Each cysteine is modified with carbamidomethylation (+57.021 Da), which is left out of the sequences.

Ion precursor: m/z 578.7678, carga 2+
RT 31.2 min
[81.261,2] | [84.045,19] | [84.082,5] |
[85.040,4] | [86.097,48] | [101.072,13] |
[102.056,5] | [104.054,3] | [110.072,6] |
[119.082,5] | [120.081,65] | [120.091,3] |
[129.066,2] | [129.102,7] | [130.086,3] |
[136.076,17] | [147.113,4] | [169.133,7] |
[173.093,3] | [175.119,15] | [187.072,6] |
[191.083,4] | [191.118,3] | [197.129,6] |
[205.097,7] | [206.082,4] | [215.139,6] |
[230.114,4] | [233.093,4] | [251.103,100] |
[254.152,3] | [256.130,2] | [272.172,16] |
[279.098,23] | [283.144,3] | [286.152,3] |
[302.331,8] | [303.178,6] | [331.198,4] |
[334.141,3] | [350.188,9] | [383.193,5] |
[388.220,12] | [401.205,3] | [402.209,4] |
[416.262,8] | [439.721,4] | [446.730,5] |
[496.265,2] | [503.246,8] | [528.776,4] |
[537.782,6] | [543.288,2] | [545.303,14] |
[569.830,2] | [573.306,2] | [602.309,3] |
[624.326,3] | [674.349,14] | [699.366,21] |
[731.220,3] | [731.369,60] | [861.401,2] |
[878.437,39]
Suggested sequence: DYFGEELQR - very strong
PTMs: none
Calculated mass: 1155.5197 Da
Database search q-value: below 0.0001
Organism: Giardia duodenalis
Precursor neutral mass: 1155.521 Da
Order not fixed by the main ion series: D1-Y2
Ions assigned: a2 = 251.10, immonium F = 120.08, y6 = 731.37, immonium L/I = 86.10, y7 = 878.44, b2 = 279.10, immonium E-H2O = 84.05, immonium Y = 136.08, y1 = 175.12, y4 = 545.30, y5 = 674.35, immonium Q = 101.07, y3 = 416.26, internal FG = 205.10, y2 = 303.18, internal GE = 187.07, immonium E = 102.06, y7++ = 439.72, internal FGE = 334.14, y2-NH3 = 286.15

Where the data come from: Sample from Giardia duodenalis assemblage B. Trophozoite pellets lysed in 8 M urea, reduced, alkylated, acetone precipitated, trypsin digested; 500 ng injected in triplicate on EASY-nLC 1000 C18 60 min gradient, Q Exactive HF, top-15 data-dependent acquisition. Experimental condition: strain: WBC6; material: trophozoites; genotype: wild type (untransfected); medium: modified TYI-S-33. The protein sample was treated with trypsin for digestion. Instrument = Q Exactive HF; fragmentation = HCD.